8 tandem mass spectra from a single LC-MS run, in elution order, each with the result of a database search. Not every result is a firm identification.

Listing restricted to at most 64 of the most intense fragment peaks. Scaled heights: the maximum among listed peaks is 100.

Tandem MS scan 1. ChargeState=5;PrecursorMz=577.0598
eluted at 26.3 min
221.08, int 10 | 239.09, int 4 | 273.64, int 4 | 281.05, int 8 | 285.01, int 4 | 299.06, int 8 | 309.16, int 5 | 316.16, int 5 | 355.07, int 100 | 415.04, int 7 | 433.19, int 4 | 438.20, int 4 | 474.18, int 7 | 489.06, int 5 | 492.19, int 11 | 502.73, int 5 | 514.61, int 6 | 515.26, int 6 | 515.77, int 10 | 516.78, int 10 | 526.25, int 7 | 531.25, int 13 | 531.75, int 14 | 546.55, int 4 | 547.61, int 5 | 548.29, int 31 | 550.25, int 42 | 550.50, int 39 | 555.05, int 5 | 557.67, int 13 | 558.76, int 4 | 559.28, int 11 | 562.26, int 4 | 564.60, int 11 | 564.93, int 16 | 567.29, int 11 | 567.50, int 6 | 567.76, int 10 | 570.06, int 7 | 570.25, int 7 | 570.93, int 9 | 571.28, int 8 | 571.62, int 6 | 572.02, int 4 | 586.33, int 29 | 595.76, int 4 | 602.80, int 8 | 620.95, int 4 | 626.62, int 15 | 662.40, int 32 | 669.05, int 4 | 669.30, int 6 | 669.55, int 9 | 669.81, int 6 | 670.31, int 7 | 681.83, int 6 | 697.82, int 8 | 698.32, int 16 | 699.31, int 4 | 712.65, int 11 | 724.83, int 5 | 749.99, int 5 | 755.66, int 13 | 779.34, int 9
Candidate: AHSHLAEEEGEDKEDSRPPT[+79.9663]PVSQR, 0.85; alternatively AHSHLAEEEGEDKEDS[+79.9663]RPPTPVSQR, 0.10
The peaks do not settle the modification site.
Specificity: one end was not made by the enzyme
Explained peaks for the leading candidate:
221.08, int 10 [?] | 239.09, int 4 [?] | 273.64, int 4 [b5++] | 281.05, int 8 [?] | 285.01, int 4 [?] | 299.06, int 8 [?] | 309.16, int 5 [b6++] | 316.16, int 5 [?] | 355.07, int 100 [?] | 415.04, int 7 [?] | 433.19, int 4 [b4] | 438.20, int 4 [b8++] | 474.18, int 7 [?] | 489.06, int 5 [?] | 492.19, int 11 [?] | 502.73, int 5 [b9++] | 514.61, int 6 [?] | 515.26, int 6 [?] | 515.77, int 10 [?] | 516.78, int 10 [?] | 526.25, int 7 [y13+++] | 531.25, int 13 [?] | 531.75, int 14 [?] | 546.55, int 4 [?] | 547.61, int 5 [?] | 548.29, int 31 [?] | 550.25, int 42 [?] | 550.50, int 39 [?] | 555.05, int 5 [?] | 557.67, int 13 [?] | 558.76, int 4 [?] | 559.28, int 11 [y9++] | 562.26, int 4 [?] | 564.60, int 11 [y14+++] | 564.93, int 16 [y14+++ iso1] | 567.29, int 11 [?] | 567.50, int 6 [?] | 567.76, int 10 [?] | 570.06, int 7 [?] | 570.25, int 7 [?] | 570.93, int 9 [?] | 571.28, int 8 [?] | 571.62, int 6 [?] | 572.02, int 4 [?] | 586.33, int 29 [y5] | 595.76, int 4 [b11++] | 602.80, int 8 [y10++] | 620.95, int 4 [?] | 626.62, int 15 [y16+++] | 662.40, int 32 [?] | 669.05, int 4 [?] | 669.30, int 6 [?] | 669.55, int 9 [?] | 669.81, int 6 [?] | 670.31, int 7 [?] | 681.83, int 6 [?] | 697.82, int 8 [?] | 698.32, int 16 [?] | 699.31, int 4 [?] | 712.65, int 11 [y18+++] | 724.83, int 5 [y12++] | 749.99, int 5 [?] | 755.66, int 13 [y19+++] | 779.34, int 9 [y20+++]

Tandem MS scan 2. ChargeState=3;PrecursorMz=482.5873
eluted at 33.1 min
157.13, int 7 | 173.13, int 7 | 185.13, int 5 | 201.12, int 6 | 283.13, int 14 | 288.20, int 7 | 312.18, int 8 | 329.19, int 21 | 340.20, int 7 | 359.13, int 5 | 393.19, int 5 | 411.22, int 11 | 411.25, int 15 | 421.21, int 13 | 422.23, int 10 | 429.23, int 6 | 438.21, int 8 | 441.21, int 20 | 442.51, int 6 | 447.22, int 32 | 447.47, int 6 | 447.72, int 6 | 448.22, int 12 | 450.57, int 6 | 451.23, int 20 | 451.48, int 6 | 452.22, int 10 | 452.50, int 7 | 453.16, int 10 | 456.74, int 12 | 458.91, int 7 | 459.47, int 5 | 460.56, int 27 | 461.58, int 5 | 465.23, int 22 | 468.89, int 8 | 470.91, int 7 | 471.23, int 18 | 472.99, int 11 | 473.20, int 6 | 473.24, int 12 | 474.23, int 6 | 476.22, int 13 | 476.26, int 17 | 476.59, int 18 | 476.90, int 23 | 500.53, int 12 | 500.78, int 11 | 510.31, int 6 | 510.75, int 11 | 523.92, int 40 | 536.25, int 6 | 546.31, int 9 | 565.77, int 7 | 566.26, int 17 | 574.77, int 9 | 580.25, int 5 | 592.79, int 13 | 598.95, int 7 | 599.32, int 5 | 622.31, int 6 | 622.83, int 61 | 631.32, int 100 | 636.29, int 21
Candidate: ALLQHEN[+0.9840]EVVHR, 0.50
Explained peaks:
157.13, int 7 [a2] | 173.13, int 7 [?] | 185.13, int 5 [b2] | 201.12, int 6 [?] | 283.13, int 14 [?] | 288.20, int 7 [?] | 312.18, int 8 [y2] | 329.19, int 21 [?] | 340.20, int 7 [?] | 359.13, int 5 [?] | 393.19, int 5 [?] | 411.22, int 11 [?] | 411.25, int 15 [y3] | 421.21, int 13 [y10+++] | 422.23, int 10 [?] | 429.23, int 6 [?] | 438.21, int 8 [?] | 441.21, int 20 [?] | 442.51, int 6 [?] | 447.22, int 32 [?] | 447.47, int 6 [?] | 447.72, int 6 [?] | 448.22, int 12 [?] | 450.57, int 6 [?] | 451.23, int 20 [?] | 451.48, int 6 [?] | 452.22, int 10 [?] | 452.50, int 7 [?] | 453.16, int 10 [?] | 456.74, int 12 [?] | 458.91, int 7 [y11+++] | 459.47, int 5 [?] | 460.56, int 27 [?] | 461.58, int 5 [?] | 465.23, int 22 [?] | 468.89, int 8 [?] | 470.91, int 7 [?] | 471.23, int 18 [?] | 472.99, int 11 [?] | 473.20, int 6 [?] | 473.24, int 12 [?] | 474.23, int 6 [?] | 476.22, int 13 [?] | 476.26, int 17 [?] | 476.59, int 18 [prec-H2O+++] | 476.90, int 23 [?] | 500.53, int 12 [?] | 500.78, int 11 [?] | 510.31, int 6 [y4] | 510.75, int 11 [y8++] | 523.92, int 40 [?] | 536.25, int 6 [?] | 546.31, int 9 [b5-NH3] | 565.77, int 7 [y9-H2O++] | 566.26, int 17 [y9-NH3++] | 574.77, int 9 [y9++] | 580.25, int 5 [?] | 592.79, int 13 [?] | 598.95, int 7 [?] | 599.32, int 5 [?] | 622.31, int 6 [y10-H2O++] | 622.83, int 61 [?] | 631.32, int 100 [y10++] | 636.29, int 21 [?]

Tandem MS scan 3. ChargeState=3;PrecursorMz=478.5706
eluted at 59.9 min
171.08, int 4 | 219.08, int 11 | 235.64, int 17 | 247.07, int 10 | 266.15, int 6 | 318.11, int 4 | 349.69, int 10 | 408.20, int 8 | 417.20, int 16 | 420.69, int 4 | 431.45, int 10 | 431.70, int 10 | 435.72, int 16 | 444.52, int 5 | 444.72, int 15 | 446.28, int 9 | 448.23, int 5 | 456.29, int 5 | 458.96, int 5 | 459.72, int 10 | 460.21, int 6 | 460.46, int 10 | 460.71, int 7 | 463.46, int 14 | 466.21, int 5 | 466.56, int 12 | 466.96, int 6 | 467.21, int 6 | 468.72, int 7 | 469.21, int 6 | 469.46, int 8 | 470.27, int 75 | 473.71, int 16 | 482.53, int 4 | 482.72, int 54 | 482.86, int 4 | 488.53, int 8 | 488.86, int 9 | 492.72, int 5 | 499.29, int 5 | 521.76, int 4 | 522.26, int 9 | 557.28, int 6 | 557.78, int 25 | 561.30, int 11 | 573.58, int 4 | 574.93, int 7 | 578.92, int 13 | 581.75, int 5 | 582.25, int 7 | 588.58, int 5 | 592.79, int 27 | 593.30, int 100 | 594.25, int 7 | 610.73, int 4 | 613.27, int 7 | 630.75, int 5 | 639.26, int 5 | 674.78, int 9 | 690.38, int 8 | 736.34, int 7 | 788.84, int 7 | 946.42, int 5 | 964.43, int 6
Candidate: RPFYDGPMPTPR, 0.30
Explained peaks:
171.08, int 4 [?] | 219.08, int 11 [?] | 235.64, int 17 [y4++] | 247.07, int 10 [?] | 266.15, int 6 [?] | 318.11, int 4 [?] | 349.69, int 10 [y6++] | 408.20, int 8 [b7-H2O++] | 417.20, int 16 [b7++] | 420.69, int 4 [?] | 431.45, int 10 [?] | 431.70, int 10 [?] | 435.72, int 16 [?] | 444.52, int 5 [?] | 444.72, int 15 [?] | 446.28, int 9 [?] | 448.23, int 5 [?] | 456.29, int 5 [?] | 458.96, int 5 [?] | 459.72, int 10 [?] | 460.21, int 6 [?] | 460.46, int 10 [?] | 460.71, int 7 [?] | 463.46, int 14 [?] | 466.21, int 5 [?] | 466.56, int 12 [?] | 466.96, int 6 [?] | 467.21, int 6 [?] | 468.72, int 7 [?] | 469.21, int 6 [?] | 469.46, int 8 [?] | 470.27, int 75 [y4] | 473.71, int 16 [b8-H2O++] | 482.53, int 4 [?] | 482.72, int 54 [b8++] | 482.86, int 4 [?] | 488.53, int 8 [?] | 488.86, int 9 [?] | 492.72, int 5 [?] | 499.29, int 5 [?] | 521.76, int 4 [?] | 522.26, int 9 [?] | 557.28, int 6 [?] | 557.78, int 25 [?] | 561.30, int 11 [?] | 573.58, int 4 [?] | 574.93, int 7 [?] | 578.92, int 13 [?] | 581.75, int 5 [?] | 582.25, int 7 [?] | 588.58, int 5 [?] | 592.79, int 27 [?] | 593.30, int 100 [?] | 594.25, int 7 [?] | 610.73, int 4 [?] | 613.27, int 7 [?] | 630.75, int 5 [?] | 639.26, int 5 [?] | 674.78, int 9 [?] | 690.38, int 8 [?] | 736.34, int 7 [b6] | 788.84, int 7 [?] | 946.42, int 5 [b8-H2O] | 964.43, int 6 [b8]

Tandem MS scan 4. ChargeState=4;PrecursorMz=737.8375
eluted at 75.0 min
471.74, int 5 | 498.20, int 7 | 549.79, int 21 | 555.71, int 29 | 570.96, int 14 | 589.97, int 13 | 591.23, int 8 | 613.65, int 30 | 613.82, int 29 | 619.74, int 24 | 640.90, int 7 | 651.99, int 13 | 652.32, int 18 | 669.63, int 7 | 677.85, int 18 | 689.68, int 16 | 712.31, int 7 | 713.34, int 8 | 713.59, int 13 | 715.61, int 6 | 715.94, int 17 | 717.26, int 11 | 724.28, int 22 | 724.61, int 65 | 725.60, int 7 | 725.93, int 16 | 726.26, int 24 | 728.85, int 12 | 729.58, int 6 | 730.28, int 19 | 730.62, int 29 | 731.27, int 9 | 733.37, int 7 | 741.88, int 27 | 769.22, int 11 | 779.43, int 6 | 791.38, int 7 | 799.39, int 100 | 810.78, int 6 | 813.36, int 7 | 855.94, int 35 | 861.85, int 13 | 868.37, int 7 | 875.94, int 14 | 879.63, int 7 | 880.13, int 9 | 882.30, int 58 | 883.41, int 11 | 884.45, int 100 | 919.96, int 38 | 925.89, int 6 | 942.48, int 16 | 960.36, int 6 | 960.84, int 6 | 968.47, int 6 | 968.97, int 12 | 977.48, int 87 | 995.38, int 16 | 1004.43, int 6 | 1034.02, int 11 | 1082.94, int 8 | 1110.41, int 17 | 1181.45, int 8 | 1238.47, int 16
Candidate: Y[+79.9663]HSADDILDAGLDQQQRPQYIHER, 0.99
Explained peaks:
471.74, int 5 [y7++] | 498.20, int 7 [b8++] | 549.79, int 21 [y8++] | 555.71, int 29 [b9++] | 570.96, int 14 [y13+++] | 589.97, int 13 [y14+++] | 591.23, int 8 [b10++] | 613.65, int 30 [y15+++] | 613.82, int 29 [y9++] | 619.74, int 24 [b11++] | 640.90, int 7 [?] | 651.99, int 13 [y16+++] | 652.32, int 18 [y16+++ iso1] | 669.63, int 7 [b17+++] | 677.85, int 18 [y10++] | 689.68, int 16 [y17+++] | 712.31, int 7 [?] | 713.34, int 8 [prec-H3PO4++++] | 713.59, int 13 [prec-H3PO4++++ iso1] | 715.61, int 6 [?] | 715.94, int 17 [?] | 717.26, int 11 [?] | 724.28, int 22 [?] | 724.61, int 65 [?] | 725.60, int 7 [?] | 725.93, int 16 [?] | 726.26, int 24 [?] | 728.85, int 12 [?] | 729.58, int 6 [?] | 730.28, int 19 [?] | 730.62, int 29 [?] | 731.27, int 9 [?] | 733.37, int 7 [y11-NH3++] | 741.88, int 27 [y11++] | 769.22, int 11 [b6] | 779.43, int 6 [?] | 791.38, int 7 [?] | 799.39, int 100 [y12++] | 810.78, int 6 [?] | 813.36, int 7 [?] | 855.94, int 35 [y13++] | 861.85, int 13 [b15++] | 868.37, int 7 [?] | 875.94, int 14 [y14-NH3++] | 879.63, int 7 [?] | 880.13, int 9 [?] | 882.30, int 58 [b7] | 883.41, int 11 [?] | 884.45, int 100 [y14++] | 919.96, int 38 [y15++] | 925.89, int 6 [b16++] | 942.48, int 16 [y7] | 960.36, int 6 [?] | 960.84, int 6 [?] | 968.47, int 6 [y16-H2O++] | 968.97, int 12 [y16-NH3++] | 977.48, int 87 [y16++] | 995.38, int 16 [b8] | 1004.43, int 6 [?] | 1034.02, int 11 [y17++] | 1082.94, int 8 [?] | 1110.41, int 17 [b9] | 1181.45, int 8 [b10] | 1238.47, int 16 [b11]

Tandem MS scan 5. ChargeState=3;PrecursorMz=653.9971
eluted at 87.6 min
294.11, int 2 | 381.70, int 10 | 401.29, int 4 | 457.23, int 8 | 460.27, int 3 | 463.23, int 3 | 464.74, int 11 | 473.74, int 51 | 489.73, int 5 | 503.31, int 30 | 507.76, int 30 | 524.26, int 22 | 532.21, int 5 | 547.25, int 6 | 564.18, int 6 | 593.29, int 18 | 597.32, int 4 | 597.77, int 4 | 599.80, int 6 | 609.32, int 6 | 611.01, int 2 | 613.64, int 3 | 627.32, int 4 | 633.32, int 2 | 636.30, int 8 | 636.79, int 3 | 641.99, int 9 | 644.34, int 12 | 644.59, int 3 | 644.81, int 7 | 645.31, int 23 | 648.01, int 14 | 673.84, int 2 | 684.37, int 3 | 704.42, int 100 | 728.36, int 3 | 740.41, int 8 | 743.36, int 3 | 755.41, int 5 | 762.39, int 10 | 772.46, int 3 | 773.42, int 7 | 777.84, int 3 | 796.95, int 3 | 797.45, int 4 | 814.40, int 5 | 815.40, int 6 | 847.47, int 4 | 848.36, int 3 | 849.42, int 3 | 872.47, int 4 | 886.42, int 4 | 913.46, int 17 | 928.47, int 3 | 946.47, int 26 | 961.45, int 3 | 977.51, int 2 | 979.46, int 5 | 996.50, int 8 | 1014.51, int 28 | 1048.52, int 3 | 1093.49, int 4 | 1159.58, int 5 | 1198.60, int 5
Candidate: VN[+0.9840]QSALEAVTPSPSFQQR, 0.70; alternatively VNQ[+0.9840]SALEAVTPSPSFQQR, 0.15
The peaks do not settle the modification site.
Explained peaks for the leading candidate:
294.11, int 2 [?] | 381.70, int 10 [y6++] | 401.29, int 4 [?] | 457.23, int 8 [?] | 460.27, int 3 [?] | 463.23, int 3 [?] | 464.74, int 11 [y8-H2O++] | 473.74, int 51 [y8++] | 489.73, int 5 [?] | 503.31, int 30 [?] | 507.76, int 30 [?] | 524.26, int 22 [y9++] | 532.21, int 5 [?] | 547.25, int 6 [?] | 564.18, int 6 [?] | 593.29, int 18 [?] | 597.32, int 4 [?] | 597.77, int 4 [?] | 599.80, int 6 [?] | 609.32, int 6 [y11++] | 611.01, int 2 [?] | 613.64, int 3 [?] | 627.32, int 4 [?] | 633.32, int 2 [?] | 636.30, int 8 [?] | 636.79, int 3 [?] | 641.99, int 9 [?] | 644.34, int 12 [?] | 644.59, int 3 [?] | 644.81, int 7 [?] | 645.31, int 23 [?] | 648.01, int 14 [?] | 673.84, int 2 [y12++] | 684.37, int 3 [?] | 704.42, int 100 [?] | 728.36, int 3 [?] | 740.41, int 8 [?] | 743.36, int 3 [b7] | 755.41, int 5 [?] | 762.39, int 10 [y6] | 772.46, int 3 [?] | 773.42, int 7 [?] | 777.84, int 3 [?] | 796.95, int 3 [?] | 797.45, int 4 [?] | 814.40, int 5 [b8] | 815.40, int 6 [?] | 847.47, int 4 [?] | 848.36, int 3 [?] | 849.42, int 3 [y7] | 872.47, int 4 [?] | 886.42, int 4 [?] | 913.46, int 17 [b9] | 928.47, int 3 [y8-H2O] | 946.47, int 26 [y8] | 961.45, int 3 [?] | 977.51, int 2 [?] | 979.46, int 5 [?] | 996.50, int 8 [b10-H2O] | 1014.51, int 28 [b10] | 1048.52, int 3 [?] | 1093.49, int 4 [?] | 1159.58, int 5 [?] | 1198.60, int 5 [b12]

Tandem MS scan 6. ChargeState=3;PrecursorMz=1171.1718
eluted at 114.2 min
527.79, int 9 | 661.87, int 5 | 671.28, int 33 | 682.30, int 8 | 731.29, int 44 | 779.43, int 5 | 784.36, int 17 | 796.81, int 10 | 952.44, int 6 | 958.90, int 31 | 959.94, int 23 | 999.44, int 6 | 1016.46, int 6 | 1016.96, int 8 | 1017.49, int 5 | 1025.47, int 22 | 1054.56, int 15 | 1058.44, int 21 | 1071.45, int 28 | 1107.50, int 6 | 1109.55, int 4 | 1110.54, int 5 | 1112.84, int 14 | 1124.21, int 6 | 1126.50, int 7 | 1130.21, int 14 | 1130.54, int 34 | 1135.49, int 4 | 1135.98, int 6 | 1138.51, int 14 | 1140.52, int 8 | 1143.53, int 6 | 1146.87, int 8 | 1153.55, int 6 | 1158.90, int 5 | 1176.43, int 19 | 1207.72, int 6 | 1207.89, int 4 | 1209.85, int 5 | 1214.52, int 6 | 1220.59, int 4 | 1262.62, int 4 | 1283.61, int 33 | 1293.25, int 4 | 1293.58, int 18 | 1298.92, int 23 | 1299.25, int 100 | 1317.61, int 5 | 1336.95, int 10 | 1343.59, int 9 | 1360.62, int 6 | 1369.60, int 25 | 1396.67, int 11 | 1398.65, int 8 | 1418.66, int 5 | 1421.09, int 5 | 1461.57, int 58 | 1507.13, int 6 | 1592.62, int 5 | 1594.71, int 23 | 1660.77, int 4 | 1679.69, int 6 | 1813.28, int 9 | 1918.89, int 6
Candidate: TEPGIGPEGNMGTGAPQPNLMPSTPDSGMYS[+79.9663]PSR isolated at M+1, 0.60; alternatively TEPGIGPEGNMGTGAPQPNLMPSTPDS[+79.9663]GMYSPSR isolated at M+1, 0.10; alternatively TEPGIGPEGNMGTGAPQPNLMPSTPDSGMY[+79.9663]SPSR isolated at M+1, 0.05; alternatively TEPGIGPEGNMGTGAPQPNLMPSTPDSGMYSPS[+79.9663]R isolated at M+1, 0.05
The peaks do not settle the modification site.
Explained peaks for the leading candidate:
527.79, int 9 [?] | 661.87, int 5 [?] | 671.28, int 33 [?] | 682.30, int 8 [y13-H3PO4++] | 731.29, int 44 [y13++] | 779.43, int 5 [?] | 784.36, int 17 [?] | 796.81, int 10 [y14++] | 952.44, int 6 [b10] | 958.90, int 31 [y17++] | 959.94, int 23 [?] | 999.44, int 6 [?] | 1016.46, int 6 [?] | 1016.96, int 8 [?] | 1017.49, int 5 [?] | 1025.47, int 22 [?] | 1054.56, int 15 [?] | 1058.44, int 21 [?] | 1071.45, int 28 [y19++] | 1107.50, int 6 [?] | 1109.55, int 4 [?] | 1110.54, int 5 [?] | 1112.84, int 14 [?] | 1124.21, int 6 [?] | 1126.50, int 7 [?] | 1130.21, int 14 [?] | 1130.54, int 34 [?] | 1135.49, int 4 [y21++] | 1135.98, int 6 [?] | 1138.51, int 14 [?] | 1140.52, int 8 [?] | 1143.53, int 6 [?] | 1146.87, int 8 [?] | 1153.55, int 6 [?] | 1158.90, int 5 [?] | 1176.43, int 19 [y10] | 1207.72, int 6 [?] | 1207.89, int 4 [?] | 1209.85, int 5 [?] | 1214.52, int 6 [y23++] | 1220.59, int 4 [?] | 1262.62, int 4 [?] | 1283.61, int 33 [?] | 1293.25, int 4 [?] | 1293.58, int 18 [?] | 1298.92, int 23 [?] | 1299.25, int 100 [?] | 1317.61, int 5 [?] | 1336.95, int 10 [?] | 1343.59, int 9 [?] | 1360.62, int 6 [?] | 1369.60, int 25 [b15] | 1396.67, int 11 [?] | 1398.65, int 8 [?] | 1418.66, int 5 [?] | 1421.09, int 5 [y27-H2O++] | 1461.57, int 58 [y13] | 1507.13, int 6 [y29++] | 1592.62, int 5 [y14] | 1594.71, int 23 [b17] | 1660.77, int 4 [?] | 1679.69, int 6 [?] | 1813.28, int 9 [?] | 1918.89, int 6 [b20]

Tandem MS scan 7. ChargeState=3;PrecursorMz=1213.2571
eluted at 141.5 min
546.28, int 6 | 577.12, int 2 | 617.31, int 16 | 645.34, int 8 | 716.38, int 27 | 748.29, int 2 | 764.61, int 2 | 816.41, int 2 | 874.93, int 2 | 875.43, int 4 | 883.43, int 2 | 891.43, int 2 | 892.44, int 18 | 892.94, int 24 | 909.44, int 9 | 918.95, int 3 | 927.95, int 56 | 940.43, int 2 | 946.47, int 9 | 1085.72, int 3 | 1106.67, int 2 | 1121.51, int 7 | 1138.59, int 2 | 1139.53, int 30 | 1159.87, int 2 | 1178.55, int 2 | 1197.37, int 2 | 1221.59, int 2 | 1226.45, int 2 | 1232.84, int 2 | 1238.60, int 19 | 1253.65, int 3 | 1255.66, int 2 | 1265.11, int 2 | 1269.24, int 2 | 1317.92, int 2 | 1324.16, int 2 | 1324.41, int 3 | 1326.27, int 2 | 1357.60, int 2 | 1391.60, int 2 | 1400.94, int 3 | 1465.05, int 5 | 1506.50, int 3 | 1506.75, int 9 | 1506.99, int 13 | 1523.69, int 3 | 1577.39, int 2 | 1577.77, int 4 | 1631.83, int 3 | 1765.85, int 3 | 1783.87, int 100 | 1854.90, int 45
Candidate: not identified

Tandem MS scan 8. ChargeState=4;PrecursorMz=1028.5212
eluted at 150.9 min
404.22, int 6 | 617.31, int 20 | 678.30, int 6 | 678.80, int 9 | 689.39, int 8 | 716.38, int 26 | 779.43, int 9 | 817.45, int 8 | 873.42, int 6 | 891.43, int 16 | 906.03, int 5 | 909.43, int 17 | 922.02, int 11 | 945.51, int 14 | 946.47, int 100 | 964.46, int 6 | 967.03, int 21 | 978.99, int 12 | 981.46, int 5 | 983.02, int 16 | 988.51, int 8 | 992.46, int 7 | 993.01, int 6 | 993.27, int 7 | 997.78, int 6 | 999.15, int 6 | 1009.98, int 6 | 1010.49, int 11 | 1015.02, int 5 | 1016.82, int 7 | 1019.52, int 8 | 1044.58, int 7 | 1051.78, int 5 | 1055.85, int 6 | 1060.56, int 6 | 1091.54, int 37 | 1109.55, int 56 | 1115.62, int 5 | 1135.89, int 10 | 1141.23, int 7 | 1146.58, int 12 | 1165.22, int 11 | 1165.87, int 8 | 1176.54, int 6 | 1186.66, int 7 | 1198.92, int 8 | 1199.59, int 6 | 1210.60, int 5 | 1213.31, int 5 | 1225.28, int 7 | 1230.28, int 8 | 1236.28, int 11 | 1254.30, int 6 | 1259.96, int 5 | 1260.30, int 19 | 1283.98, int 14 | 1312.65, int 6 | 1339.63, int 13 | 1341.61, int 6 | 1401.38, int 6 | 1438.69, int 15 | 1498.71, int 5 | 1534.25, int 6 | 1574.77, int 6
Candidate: QPN[+0.9840]AAQYFHQFMLQQQLSNAQLHSLAAVQQATIAASR, 0.25; alternatively Q[+0.9840]PNAAQYFHQFMLQQQLSNAQLHSLAAVQQATIAASR, 0.15; alternatively QPNAAQYFHQFMLQQQLSNAQLHSLAAVQQATIAASR isolated at M+1, 0.10; alternatively QPNAAQYFHQFMLQQQLSN[+0.9840]AQLHSLAAVQQATIAASR, 0.05
Explained peaks for the leading candidate:
404.22, int 6 [y4] | 617.31, int 20 [?] | 678.30, int 6 [?] | 678.80, int 9 [?] | 689.39, int 8 [y7] | 716.38, int 26 [?] | 779.43, int 9 [?] | 817.45, int 8 [y8] | 873.42, int 6 [?] | 891.43, int 16 [?] | 906.03, int 5 [?] | 909.43, int 17 [?] | 922.02, int 11 [?] | 945.51, int 14 [y9] | 946.47, int 100 [?] | 964.46, int 6 [?] | 967.03, int 21 [y19-NH3++] | 978.99, int 12 [?] | 981.46, int 5 [b16++] | 983.02, int 16 [?] | 988.51, int 8 [?] | 992.46, int 7 [?] | 993.01, int 6 [?] | 993.27, int 7 [?] | 997.78, int 6 [?] | 999.15, int 6 [?] | 1009.98, int 6 [?] | 1010.49, int 11 [?] | 1015.02, int 5 [?] | 1016.82, int 7 [?] | 1019.52, int 8 [?] | 1044.58, int 7 [y10] | 1051.78, int 5 [?] | 1055.85, int 6 [?] | 1060.56, int 6 [?] | 1091.54, int 37 [?] | 1109.55, int 56 [?] | 1115.62, int 5 [y11] | 1135.89, int 10 [?] | 1141.23, int 7 [?] | 1146.58, int 12 [?] | 1165.22, int 11 [b31+++] | 1165.87, int 8 [?] | 1176.54, int 6 [?] | 1186.66, int 7 [y12] | 1198.92, int 8 [b32+++] | 1199.59, int 6 [?] | 1210.60, int 5 [?] | 1213.31, int 5 [?] | 1225.28, int 7 [?] | 1230.28, int 8 [?] | 1236.28, int 11 [?] | 1254.30, int 6 [?] | 1259.96, int 5 [?] | 1260.30, int 19 [b34+++] | 1283.98, int 14 [b35+++] | 1312.65, int 6 [?] | 1339.63, int 13 [?] | 1341.61, int 6 [?] | 1401.38, int 6 [?] | 1438.69, int 15 [?] | 1498.71, int 5 [b26++] | 1534.25, int 6 [b27++] | 1574.77, int 6 [b28-H2O++]

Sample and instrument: Sampled organism(s): Mus musculus. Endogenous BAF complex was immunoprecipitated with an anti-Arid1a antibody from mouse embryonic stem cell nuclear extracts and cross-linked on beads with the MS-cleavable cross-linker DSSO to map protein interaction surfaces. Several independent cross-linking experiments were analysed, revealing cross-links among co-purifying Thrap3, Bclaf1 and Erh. Sample details: strain: mouse embryonic stem cells; material: nuclear extract; treatment: DSSO cross-linking; extract: anti-ARID1A immunoprecipitation, high-pH reversed-phase fractionated. The proteins underwent trypsin digestion. Instrument used: Orbitrap Fusion Lumos. Fragmentation used: CID.